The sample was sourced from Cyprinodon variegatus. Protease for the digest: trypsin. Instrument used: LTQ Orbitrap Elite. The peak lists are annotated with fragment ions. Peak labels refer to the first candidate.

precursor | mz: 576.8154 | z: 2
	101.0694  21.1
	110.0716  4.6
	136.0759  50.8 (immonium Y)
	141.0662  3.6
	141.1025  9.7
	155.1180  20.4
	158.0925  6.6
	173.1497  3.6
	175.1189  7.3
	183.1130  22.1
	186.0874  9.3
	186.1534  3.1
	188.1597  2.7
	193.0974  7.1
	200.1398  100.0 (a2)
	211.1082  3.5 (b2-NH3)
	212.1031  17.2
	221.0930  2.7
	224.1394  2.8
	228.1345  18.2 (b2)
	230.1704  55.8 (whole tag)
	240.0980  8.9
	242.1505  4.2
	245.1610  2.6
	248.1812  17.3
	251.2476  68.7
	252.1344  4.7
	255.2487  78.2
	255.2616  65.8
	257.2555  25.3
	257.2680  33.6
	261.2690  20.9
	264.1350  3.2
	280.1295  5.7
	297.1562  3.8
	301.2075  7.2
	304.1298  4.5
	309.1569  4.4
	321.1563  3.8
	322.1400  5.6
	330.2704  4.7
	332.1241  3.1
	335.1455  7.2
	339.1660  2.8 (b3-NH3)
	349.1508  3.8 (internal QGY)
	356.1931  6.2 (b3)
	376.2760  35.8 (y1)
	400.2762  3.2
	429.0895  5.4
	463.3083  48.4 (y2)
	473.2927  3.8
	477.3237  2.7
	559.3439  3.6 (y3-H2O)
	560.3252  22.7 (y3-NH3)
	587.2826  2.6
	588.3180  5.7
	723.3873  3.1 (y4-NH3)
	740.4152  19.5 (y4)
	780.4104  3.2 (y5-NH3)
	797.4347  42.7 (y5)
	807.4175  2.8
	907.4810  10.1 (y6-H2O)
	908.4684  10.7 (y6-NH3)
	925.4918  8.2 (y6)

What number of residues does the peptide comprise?
8 residues in total.

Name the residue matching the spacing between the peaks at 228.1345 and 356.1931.
The step is 128.0586; glutamine (Q) has residue mass 128.0586 and matches it.

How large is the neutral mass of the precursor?
By the relation M = (m/z − 1.00728) × 2, M is 1151.616 Da.

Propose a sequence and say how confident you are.
1) NLQGYNSK(+229.16) (confidence 99%)

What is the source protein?
Glutathione S-transferase rho (A0A3Q2E7J5), residues 72 to 79 (shared; other genes: 2).

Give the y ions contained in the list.
y1, y2, y4, y5 and y6.

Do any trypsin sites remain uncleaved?
The peptide contains none.

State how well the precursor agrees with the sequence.
Error +2.1 ppm vs. calculated m/z 576.8142.